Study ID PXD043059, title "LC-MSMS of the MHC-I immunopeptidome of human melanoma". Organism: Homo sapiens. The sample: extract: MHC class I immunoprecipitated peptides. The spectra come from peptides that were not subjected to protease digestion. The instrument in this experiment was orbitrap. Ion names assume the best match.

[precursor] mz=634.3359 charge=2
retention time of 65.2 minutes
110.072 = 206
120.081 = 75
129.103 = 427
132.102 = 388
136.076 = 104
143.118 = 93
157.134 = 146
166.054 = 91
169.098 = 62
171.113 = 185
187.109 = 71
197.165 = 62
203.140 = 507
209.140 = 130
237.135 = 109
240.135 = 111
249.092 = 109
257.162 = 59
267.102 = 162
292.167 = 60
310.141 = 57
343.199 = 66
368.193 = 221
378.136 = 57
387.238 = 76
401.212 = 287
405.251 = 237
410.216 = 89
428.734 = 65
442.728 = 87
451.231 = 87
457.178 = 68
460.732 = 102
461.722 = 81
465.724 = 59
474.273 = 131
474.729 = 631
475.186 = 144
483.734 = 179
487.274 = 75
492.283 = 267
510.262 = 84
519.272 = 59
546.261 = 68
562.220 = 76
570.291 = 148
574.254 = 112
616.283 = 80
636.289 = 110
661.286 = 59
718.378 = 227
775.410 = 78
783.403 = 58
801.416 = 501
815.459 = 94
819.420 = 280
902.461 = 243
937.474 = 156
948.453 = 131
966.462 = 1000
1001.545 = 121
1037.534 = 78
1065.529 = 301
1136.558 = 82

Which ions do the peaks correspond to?
132.10 y1, 136.08 imm Y, 143.12 int. VA-CO, 171.11 int. VA, 203.14 y2, 249.09 int. TM(ox), 292.17 b2, 378.14 int. ETM(ox), 387.24 b3-H2O, 401.21 b7-H2O++, 405.25 b3, 410.22 b7++, 474.27 b4-H2O, 474.73 b8-H2O++, 475.19 int. PETM(ox), 483.73 b8++, 492.28 b4, 574.25 int. PETM(ox)V, 718.38 b6, 801.42 b7-H2O, 819.42 b7, 902.46 b8-CH4SO, 948.45 b8-H2O, 966.46 b8, 1037.53 a9, 1065.53 b9, 1136.56 b10

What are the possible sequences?
KYISPETM(ox)VAL
Assignment confidence: 99%

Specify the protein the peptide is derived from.
M-phase inducer phosphatase 2 (CDC25B, P30305), residues 413 to 423.